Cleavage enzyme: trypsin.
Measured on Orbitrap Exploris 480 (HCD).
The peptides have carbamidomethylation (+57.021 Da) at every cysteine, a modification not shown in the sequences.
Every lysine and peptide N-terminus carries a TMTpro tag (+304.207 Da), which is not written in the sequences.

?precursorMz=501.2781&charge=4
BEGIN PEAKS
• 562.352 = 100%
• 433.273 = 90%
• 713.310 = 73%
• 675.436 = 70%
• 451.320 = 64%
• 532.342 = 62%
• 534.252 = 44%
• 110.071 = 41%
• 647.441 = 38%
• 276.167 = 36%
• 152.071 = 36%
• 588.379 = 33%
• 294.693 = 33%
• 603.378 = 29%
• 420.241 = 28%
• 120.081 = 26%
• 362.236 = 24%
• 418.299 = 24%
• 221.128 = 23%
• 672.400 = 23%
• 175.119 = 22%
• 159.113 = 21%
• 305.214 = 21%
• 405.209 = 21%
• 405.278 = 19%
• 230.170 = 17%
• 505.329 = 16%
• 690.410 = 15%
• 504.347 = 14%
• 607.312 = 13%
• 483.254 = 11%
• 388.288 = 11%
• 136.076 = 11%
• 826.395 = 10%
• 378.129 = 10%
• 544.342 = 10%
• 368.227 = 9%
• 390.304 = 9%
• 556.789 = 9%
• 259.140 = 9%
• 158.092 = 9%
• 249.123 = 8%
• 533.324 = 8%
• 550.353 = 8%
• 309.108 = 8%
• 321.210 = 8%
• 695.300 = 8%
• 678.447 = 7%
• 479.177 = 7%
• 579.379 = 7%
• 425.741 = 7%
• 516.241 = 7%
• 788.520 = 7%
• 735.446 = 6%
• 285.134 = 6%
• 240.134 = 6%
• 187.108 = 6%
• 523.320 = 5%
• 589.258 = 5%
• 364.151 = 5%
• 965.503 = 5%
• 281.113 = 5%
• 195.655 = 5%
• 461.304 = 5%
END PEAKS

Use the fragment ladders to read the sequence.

The neutral mass calculated from the precursor m/z 501.2781 and charge 4+ is 2001.083 Da.

y ladder from the C-terminus, baseline water + proton = 19.018:
y1 451.320: +432.302 = K(+304.21)
y2 588.379: +137.059 = H
y3 735.446: +147.067 = F
y5 965.503: +230.057 = tentatively D + D
From the final y ion to the full peptide (MH+): 1036.59 = residues not identified by this step

Stepping through the b ions from the N-terminus, beginning from a proton (1.007):
b1 362.236: +361.229 = G with the terminal +304.21
b2 433.273: +71.037 = A
b3 532.342: +99.069 = V
b4 603.378: +71.036 = A
b5 690.410: +87.032 = S

Across the two ladders, b 690.410 to the complement of y 965.503: 347.18 = residues not identified by this step

Together the steps give GAVAS[gap 347.18][gap 230.057]FHK, with each open stretch written as its mass.

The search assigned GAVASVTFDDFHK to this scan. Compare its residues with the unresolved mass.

VTF accounts for the 347.18 gap (calc. 347.185).
DD accounts for the 230.057 gap (calc. 230.054).
Calculated mass 2001.082 Da; observed 2001.083 Da.

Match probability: 0.99
Annotated peaks: 433.273 b2; 451.320 y1; 532.342 b3; 110.071 imm H; 588.379 y2; 294.693 y2++; 603.378 b4; 120.081 imm F; 362.236 b1; 221.128 internal TF-CO; 672.400 b5-H2O; 159.113 internal SV-CO; 305.214 intact tag; 405.209 y7+++; 405.278 a2; 690.410 b5; 504.347 a3; 607.312 y7++; 483.254 y5++; 378.129 internal FDD; 368.227 y3++; 556.789 y6++; 249.123 internal TF; 479.177 internal TFDD; 425.741 y4++; 735.446 y3; 285.134 internal FH; 187.108 internal SV; 364.151 internal TFD; 965.503 y5